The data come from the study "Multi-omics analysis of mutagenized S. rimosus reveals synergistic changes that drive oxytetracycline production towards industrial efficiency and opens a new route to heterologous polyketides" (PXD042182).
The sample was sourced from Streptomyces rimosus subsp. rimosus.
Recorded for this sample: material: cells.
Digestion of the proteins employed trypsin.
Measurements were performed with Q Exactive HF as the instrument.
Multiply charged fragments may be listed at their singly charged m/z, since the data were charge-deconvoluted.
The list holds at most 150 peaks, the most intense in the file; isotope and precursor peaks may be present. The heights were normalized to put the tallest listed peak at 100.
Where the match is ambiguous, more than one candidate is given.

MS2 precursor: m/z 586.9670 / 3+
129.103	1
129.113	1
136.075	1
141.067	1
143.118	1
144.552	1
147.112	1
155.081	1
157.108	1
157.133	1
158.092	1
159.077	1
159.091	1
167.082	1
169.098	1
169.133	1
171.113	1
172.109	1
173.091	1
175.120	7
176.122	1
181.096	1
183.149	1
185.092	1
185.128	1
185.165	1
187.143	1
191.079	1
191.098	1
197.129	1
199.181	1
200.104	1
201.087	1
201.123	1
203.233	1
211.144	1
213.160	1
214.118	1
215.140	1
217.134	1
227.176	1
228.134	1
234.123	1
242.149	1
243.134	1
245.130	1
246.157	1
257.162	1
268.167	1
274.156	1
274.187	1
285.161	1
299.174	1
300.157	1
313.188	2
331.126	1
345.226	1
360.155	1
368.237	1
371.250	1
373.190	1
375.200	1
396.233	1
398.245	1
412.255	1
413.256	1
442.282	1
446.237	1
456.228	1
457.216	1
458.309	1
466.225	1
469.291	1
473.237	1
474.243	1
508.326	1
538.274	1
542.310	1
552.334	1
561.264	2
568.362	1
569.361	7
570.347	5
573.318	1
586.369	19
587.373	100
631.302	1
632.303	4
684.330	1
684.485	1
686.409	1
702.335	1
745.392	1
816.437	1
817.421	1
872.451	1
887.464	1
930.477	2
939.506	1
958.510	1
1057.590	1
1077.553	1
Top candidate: ELTGTEAVAAALADAAER
Conf.: 99%
Modifications: none | Chemical formula: C73H123N21O29 | Share of listed intensity explained: 14% | Bonds covered: 12 of 17 | Species: Streptomyces rimosus | Measured neutral mass: 1757.879 Da | Order not fixed by the main ion series: E1-L2, T3-E6, A16-E17
Ion assignments:
| m/z | ion |
|---|---|
| 175.120 | y1 |
| 632.303 | y6 |
| 561.264 | y5 |
| 313.188 | internal AVAA |
| 745.392 | y7 |
| 446.237 | y4 |
| 215.140 | a2 |
| 816.437 | y8 |
| 958.510 | y10 |
| 158.092 | y1-NH3 |
| 176.122 | y1 13C |
| 702.335 | b7 |
| 300.157 | internal EAV |
| 887.464 | y9 |
| 243.134 | b2 |
| 373.190 | y7^2+ |
| 872.451 | b9 |
| 375.200 | y3 |
| 242.149 | internal AVA |
| 1057.590 | y11 |
| 684.330 | b7-H2O |
| 157.108 | y1-H2O |
| 631.302 | b6 |
| 214.118 | internal AAA |
| 129.113 | immonium R |